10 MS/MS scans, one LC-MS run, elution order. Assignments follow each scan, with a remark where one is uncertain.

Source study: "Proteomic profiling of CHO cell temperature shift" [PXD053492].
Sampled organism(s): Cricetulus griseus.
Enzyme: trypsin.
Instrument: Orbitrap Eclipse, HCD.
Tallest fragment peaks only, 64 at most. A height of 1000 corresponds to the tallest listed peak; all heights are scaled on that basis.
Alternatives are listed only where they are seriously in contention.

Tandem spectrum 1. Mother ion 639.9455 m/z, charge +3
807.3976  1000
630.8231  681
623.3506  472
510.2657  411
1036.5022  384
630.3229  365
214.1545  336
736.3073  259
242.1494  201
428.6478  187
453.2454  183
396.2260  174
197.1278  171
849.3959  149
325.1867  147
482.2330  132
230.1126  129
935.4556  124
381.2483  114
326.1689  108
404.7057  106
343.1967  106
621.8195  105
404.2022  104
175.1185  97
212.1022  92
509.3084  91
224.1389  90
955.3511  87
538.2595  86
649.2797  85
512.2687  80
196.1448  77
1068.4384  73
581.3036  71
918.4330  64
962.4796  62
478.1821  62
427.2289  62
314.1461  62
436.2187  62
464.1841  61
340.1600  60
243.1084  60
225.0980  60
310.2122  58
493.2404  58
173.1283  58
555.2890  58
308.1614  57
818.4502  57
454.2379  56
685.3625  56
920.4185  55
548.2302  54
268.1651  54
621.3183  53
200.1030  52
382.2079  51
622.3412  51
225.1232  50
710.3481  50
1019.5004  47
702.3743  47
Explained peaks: 175.1185 (y1+ +R) | 548.2302 (y4+ +EED) | 649.2797 (y5+ +T) | 736.3073 (y6+ +S) | 849.3959 (y7+ +L) | 962.4796 (y8+ +L) | 428.6478 (b7++) | 955.3511 (b8+ +V) | 478.1821 (b8++) | 1068.4384 (b9+ +L)
Top candidate: C(cam)GQEEHDVLLSTEEDR at M+1 (0.90)
Share of listed intensity explained: 13%
Protein's organism: Cricetulus griseus

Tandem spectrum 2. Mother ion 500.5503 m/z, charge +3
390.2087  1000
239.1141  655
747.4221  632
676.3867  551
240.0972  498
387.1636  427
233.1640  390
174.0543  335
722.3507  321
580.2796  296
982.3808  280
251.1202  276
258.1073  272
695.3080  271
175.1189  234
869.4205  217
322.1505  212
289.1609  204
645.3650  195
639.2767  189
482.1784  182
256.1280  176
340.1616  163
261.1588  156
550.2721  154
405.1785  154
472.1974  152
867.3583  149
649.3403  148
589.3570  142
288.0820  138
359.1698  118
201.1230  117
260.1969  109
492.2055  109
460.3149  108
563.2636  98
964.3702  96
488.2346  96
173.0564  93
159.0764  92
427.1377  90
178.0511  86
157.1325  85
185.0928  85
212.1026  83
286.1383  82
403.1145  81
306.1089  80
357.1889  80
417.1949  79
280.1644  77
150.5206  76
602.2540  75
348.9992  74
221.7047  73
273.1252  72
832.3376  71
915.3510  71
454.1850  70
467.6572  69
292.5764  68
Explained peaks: 175.1189 (y1+ +R) | 289.1609 (y2+ +N) | 390.2087 (y3+ +T) | 580.2796 (y4+ +W(kyn)) | 695.3080 (y5+ +D) | 867.3583 (y7+ +GD) | 982.3808 (y8+ +D) | 258.1073 (b2+ +EQ) | 405.1785 (b3+ +F) | 964.3702 (y8-H2O+) | 240.0972 (b2-H2O+) | 387.1636 (b3-H2O+) | 286.1383 (int. LDG) | 288.0820 (int. DGD)
Top candidate: EQFLDGDDW(kyn)TNR (0.90)
Share of listed intensity explained: 35%

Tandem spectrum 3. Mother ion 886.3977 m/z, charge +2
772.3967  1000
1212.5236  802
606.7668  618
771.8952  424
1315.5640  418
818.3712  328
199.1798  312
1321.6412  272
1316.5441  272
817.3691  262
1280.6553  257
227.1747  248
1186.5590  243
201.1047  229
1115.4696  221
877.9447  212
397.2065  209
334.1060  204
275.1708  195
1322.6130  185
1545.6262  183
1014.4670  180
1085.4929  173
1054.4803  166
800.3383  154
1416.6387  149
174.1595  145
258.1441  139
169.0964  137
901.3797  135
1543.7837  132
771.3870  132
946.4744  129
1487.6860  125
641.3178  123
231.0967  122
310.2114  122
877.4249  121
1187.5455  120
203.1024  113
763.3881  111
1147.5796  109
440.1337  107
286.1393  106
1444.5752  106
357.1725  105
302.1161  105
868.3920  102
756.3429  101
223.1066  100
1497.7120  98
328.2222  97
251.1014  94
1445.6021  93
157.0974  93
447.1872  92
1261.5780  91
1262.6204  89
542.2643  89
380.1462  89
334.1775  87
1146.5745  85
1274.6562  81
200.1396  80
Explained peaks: 641.3178 (y5+) | 756.3429 (y6+ +D) | 1115.4696 (y9+ +PMM) | 1212.5236 (y10+ +P) | 606.7668 (y10++) | 1444.5752 (y12+ +EC) | 1545.6262 (y13+ +T) | 227.1747 (b2+ +LL) | 328.2222 (b3+ +T) | 310.2114 (b3-H2O+) | 542.2643 (b5-H2O+) | 199.1798 (a2+) | 334.1060 (int. TEC) | 447.1872 (int. LTEC)
Top candidate: LLTECPPMMDTEYTK (0.90)
Share of listed intensity explained: 28%
Protein's organism: Cricetulus griseus

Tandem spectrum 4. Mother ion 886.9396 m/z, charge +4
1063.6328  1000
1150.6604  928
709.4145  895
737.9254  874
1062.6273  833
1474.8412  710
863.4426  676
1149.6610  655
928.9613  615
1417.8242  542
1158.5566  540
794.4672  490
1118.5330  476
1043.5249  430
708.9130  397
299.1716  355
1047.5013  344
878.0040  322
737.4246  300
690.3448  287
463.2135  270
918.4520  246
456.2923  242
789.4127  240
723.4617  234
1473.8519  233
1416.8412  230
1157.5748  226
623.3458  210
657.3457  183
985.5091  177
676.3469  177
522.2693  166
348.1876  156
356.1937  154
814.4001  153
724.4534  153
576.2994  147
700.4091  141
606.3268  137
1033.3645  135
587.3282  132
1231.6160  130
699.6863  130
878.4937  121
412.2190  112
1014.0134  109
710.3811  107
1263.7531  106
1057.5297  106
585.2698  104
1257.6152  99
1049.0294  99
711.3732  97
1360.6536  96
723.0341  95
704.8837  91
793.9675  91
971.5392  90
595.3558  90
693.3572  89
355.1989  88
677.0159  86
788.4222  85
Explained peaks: 348.1876 (y4+) | 463.2135 (y5+ +N(deam)) | 576.2994 (y6+ +L) | 690.3448 (y7+ +N) | 789.4127 (y8+ +V) | 918.4520 (y9+ +E) | 1047.5013 (y10+ +E) | 1118.5330 (y11+ +A) | 1231.6160 (y12+ +L) | 1360.6536 (y13+ +E) | 704.8837 (b13++) | 863.4426 (b16++ +TTD) | 928.9613 (b17++ +M) | 985.5091 (b18++ +L) | 657.3457 (b18+++) | 1014.0134 (b19++ +G) | 676.3469 (b19+++) | 1057.5297 (b20++ +S) | 1157.5748 (b22++ +AE) | 355.1989 (b4-H2O+) | 1049.0294 (b20-NH3++)
Top candidate: TIGTKPVAHIDQFTTDMLGSAELAEEVNLN(deam)GSGK (0.90)
Share of listed intensity explained: 27%

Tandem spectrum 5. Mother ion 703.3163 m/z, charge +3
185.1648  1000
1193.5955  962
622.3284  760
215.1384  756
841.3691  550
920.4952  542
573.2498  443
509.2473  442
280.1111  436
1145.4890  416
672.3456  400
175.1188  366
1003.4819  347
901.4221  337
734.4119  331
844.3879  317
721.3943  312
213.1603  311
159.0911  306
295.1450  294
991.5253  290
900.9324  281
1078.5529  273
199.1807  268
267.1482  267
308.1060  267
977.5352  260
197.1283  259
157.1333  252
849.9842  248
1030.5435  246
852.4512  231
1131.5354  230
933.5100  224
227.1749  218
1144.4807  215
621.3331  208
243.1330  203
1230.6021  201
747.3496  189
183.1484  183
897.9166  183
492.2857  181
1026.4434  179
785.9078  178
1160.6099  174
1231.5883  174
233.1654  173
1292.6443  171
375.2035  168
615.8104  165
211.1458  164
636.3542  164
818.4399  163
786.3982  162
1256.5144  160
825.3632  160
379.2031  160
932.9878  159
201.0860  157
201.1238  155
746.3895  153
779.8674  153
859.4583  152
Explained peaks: 175.1188 (y1+ +R) | 509.2473 (y4+ +GNY) | 622.3284 (y5+ +I) | 721.3943 (y6+ +V) | 852.4512 (y7+ +M) | 779.8674 (y13++) | 844.3879 (y14++ +E) | 900.9324 (y15++ +I) | 308.1060 (b2+ +C(cam)F) | 1256.5144 (b10+) | 280.1111 (a2+)
Top candidate: C(cam)FIEEIPDETMVIGNYR with a sodium ion in place of a proton (+21.982 Da) (unlocalised) (0.90)

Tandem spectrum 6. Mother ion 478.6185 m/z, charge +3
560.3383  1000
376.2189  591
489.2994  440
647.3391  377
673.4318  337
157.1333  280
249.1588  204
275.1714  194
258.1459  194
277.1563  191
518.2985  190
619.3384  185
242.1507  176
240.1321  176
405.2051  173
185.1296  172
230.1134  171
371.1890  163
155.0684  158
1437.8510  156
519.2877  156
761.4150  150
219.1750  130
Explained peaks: 275.1714 (y2+ +QK) | 376.2189 (y3+ +T) | 489.2994 (y4+ +I) | 560.3383 (y5+ +A) | 673.4318 (y6+ +I) | 277.1563 (b2+ +LY) | 518.2985 (b4+ +LQ) | 647.3391 (b5+ +E) | 258.1459 (y2-NH3+) | 249.1588 (a2+) | 157.1333 (int. IA-CO) | 185.1296 (int. IA) | 230.1134 (int. TQ) | 242.1507 (int. LQ)
Top candidate: LYLQELIAITQK at M+1 (0.99)
Share of listed intensity explained: 76%
Protein's organism: Cricetulus griseus

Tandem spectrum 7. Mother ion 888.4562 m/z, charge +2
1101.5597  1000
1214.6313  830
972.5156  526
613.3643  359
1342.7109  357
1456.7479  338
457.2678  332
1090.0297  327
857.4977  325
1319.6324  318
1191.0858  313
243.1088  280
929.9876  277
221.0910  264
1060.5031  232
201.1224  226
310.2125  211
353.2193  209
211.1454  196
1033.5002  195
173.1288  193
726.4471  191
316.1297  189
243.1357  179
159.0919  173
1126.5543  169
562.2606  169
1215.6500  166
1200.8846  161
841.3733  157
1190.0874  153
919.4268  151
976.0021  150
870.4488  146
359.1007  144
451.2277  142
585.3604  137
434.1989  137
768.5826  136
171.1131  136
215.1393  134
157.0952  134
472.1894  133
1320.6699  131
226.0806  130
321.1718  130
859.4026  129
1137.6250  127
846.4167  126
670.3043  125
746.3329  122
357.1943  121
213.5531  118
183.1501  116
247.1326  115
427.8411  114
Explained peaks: 247.1326 (y2+ +VE) | 457.2678 (y4+ +PL) | 613.3643 (y5+ +R) | 726.4471 (y6+ +L) | 857.4977 (y7+ +M) | 972.5156 (y8+ +D) | 1101.5597 (y9+ +E) | 1214.6313 (y10+ +L) | 1342.7109 (y11+ +Q) | 1456.7479 (y12+ +N) | 221.0910 (b2+ +YG) | 434.1989 (b4+ +VN) | 562.2606 (b5+ +Q) | 919.4268 (b8+ +LED) | 1319.6324 (b11+ +MLR) | 157.0952 (int. GV) | 183.1501 (int. PL-CO) | 211.1454 (int. PL) | 215.1393 (int. LE-CO) | 243.1088 (int. NQ) | 243.1357 (int. LE) | 310.2125 (int. PLV)
Top candidate: YGVNQLEDMLRPLVE (0.99)
Share of listed intensity explained: 54%
Protein's organism: Cricetulus griseus
Peptide ends: one end was not made by the enzyme

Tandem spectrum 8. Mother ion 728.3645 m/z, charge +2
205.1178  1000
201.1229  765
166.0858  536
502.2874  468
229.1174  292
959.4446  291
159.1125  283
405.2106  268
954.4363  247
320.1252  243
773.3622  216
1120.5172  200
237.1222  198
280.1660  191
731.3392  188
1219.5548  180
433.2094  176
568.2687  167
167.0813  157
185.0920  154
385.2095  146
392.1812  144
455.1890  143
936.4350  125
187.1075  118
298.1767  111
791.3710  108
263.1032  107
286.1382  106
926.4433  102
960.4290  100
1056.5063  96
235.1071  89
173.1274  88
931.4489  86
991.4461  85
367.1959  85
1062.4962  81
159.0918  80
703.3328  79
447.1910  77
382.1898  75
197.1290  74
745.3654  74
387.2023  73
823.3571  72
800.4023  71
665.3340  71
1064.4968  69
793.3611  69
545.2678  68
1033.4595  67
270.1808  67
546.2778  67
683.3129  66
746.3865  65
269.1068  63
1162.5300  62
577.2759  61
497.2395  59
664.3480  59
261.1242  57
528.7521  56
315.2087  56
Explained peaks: 205.1178 (y2+ +SV) | 502.2874 (y5+ +PSI) | 263.1032 (b2+ +FD) | 320.1252 (b3+ +G) | 433.2094 (b4+ +I) | 791.3710 (b8+) | 954.4363 (b9+ +Y) | 187.1075 (y2-H2O+) | 773.3622 (b8-H2O+) | 936.4350 (b9-H2O+) | 1120.5172 (b11-H2O+) | 235.1071 (a2+) | 405.2106 (a4+) | 926.4433 (a9+) | 280.1660 (int. PSI-H2O) | 286.1382 (int. DGI) | 298.1767 (int. PSI) | 385.2095 (int. PSIS)
Top candidate: FDGILGMGYPSISV (0.85); alternatively something unlisted (0.15)
Share of listed intensity explained: 41%
Protein's organism: Cricetulus griseus
Peptide ends: one end was not made by the enzyme

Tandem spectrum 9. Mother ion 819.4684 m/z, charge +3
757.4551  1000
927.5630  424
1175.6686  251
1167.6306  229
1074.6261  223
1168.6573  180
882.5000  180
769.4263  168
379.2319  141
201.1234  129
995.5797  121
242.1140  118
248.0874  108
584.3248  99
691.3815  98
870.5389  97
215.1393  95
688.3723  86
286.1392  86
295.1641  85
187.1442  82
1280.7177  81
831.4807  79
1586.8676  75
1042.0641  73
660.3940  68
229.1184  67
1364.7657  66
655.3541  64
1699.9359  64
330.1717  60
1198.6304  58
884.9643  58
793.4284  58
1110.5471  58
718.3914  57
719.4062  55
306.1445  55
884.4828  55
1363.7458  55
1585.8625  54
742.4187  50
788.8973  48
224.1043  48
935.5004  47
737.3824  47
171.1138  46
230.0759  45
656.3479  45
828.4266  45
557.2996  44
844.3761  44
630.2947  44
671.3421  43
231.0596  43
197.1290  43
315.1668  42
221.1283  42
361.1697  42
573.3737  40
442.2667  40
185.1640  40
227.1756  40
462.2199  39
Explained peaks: 573.3737 (y5+) | 660.3940 (y6+ +S) | 757.4551 (y7+ +P) | 379.2319 (y7++) | 870.5389 (y8+ +I) | 927.5630 (y9+ +G) | 1074.6261 (y10+ +F) | 1175.6686 (y11+ +T) | 769.4263 (b7+) | 882.5000 (b8+ +I) | 995.5797 (b9+ +L) | 1167.6306 (b11+ +GD) | 584.3248 (b11++) | 1280.7177 (b12+ +L) | 691.3815 (b13++ +T) | 1585.8625 (b15+ +FG) | 793.4284 (b15++) | 1363.7458 (b13-H2O+) | 1364.7657 (b13-NH3+) | 171.1138 (int. LG) | 187.1442 (int. LT-CO) | 197.1290 (int. LT-H2O) | 201.1234 (int. LD-CO) | 215.1393 (int. LT) | 227.1756 (int. IL) | 229.1184 (int. LD) | 286.1392 (int. LGD) | 306.1445 (int. TFG) | 1586.8676 (b15+ isotope)
Top candidate: IRDGVLDILGDLTFGIPSVIVSR at M+1 (0.99)
Share of listed intensity explained: 67%

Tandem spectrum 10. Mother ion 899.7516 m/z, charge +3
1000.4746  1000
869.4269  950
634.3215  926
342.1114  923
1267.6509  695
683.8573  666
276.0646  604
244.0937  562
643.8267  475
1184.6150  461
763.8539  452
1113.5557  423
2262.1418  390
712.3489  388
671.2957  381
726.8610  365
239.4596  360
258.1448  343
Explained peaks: 342.1114 (y2+ +C(cam)Y) | 869.4269 (b8+) | 1000.4746 (b9+ +M) | 1113.5557 (b10+ +L) | 1267.6509 (b12-H2O+) | 244.0937 (int. QD) | 258.1448 (int. TVG) | 276.0646 (int. DC(cam))
Top candidate: SPQSLLQDMLATVGILEENEADC(cam)Y at M+1 (0.60); alternatively something unlisted (0.40)